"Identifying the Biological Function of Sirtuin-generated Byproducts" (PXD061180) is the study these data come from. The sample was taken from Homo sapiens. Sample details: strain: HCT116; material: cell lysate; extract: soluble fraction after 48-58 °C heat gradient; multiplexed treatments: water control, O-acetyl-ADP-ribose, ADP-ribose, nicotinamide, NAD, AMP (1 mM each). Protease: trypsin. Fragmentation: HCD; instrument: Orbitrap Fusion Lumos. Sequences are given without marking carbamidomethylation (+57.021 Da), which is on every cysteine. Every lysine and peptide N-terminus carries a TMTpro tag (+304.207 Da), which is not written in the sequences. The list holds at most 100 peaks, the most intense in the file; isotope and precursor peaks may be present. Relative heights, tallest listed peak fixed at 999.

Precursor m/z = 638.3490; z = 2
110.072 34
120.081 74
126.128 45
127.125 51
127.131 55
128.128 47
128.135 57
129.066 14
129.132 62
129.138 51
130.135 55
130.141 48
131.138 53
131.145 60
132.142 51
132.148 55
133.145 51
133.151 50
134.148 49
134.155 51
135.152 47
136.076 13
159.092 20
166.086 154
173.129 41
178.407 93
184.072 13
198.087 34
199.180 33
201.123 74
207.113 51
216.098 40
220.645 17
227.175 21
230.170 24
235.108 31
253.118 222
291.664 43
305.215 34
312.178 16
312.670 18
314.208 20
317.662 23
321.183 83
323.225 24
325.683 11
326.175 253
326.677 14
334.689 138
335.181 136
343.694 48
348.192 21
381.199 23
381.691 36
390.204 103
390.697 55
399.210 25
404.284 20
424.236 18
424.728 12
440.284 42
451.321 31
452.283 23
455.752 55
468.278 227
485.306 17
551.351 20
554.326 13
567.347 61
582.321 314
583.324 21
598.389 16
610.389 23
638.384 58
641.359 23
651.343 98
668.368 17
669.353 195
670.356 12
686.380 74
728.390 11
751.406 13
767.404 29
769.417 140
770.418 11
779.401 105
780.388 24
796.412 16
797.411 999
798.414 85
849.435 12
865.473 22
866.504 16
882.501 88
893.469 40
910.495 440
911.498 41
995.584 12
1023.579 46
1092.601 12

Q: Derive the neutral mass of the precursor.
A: It comes to 1274.683 Da, via (m/z − 1.00728) × 2.

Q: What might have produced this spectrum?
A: {"YNSQLLSF": "99%"}

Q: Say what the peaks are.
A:
m/z 797.411: b4
m/z 910.495: b5
m/z 582.321: b2
m/z 468.278: b1
m/z 253.118: y2
m/z 669.353: b3
m/z 166.086: y1
m/z 769.417: a4
m/z 779.401: b4-H2O
m/z 651.343: b3-H2O
m/z 882.501: a5
m/z 798.414: b4 iso1
m/z 120.081: immonium F
m/z 201.123: int. LS
m/z 129.132: reporter
m/z 131.145: reporter
m/z 128.135: reporter
m/z 127.131: reporter
m/z 130.135: reporter
m/z 132.148: reporter
m/z 131.138: reporter
m/z 129.138: reporter
m/z 132.142: reporter
m/z 127.125: reporter
m/z 134.155: reporter
m/z 133.145: reporter
m/z 133.151: reporter
m/z 134.148: reporter
m/z 130.141: reporter
m/z 135.152: reporter
m/z 128.128: reporter
m/z 1023.579: b6
m/z 126.128: reporter
m/z 440.284: a1
m/z 173.129: int. LS-CO
m/z 911.498: b5 iso1
m/z 893.469: b5-NH3
m/z 216.098: int. SQ
m/z 305.215: tag ion
m/z 198.087: int. SQ-H2O
m/z 199.180: int. LL-CO
m/z 235.108: y2-H2O
m/z 780.388: b4-NH3
m/z 641.359: a3
m/z 227.175: int. LL
m/z 583.324: b2 iso1
m/z 348.192: y3-H2O
m/z 314.208: int. LLS
m/z 136.076: immonium Y
m/z 554.326: a2
m/z 670.356: b3 iso1
m/z 995.584: a6
m/z 1092.601: b7-H2O
m/z 770.418: a4 iso1

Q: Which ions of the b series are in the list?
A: b1, b2, b3, b4, b5 and b6.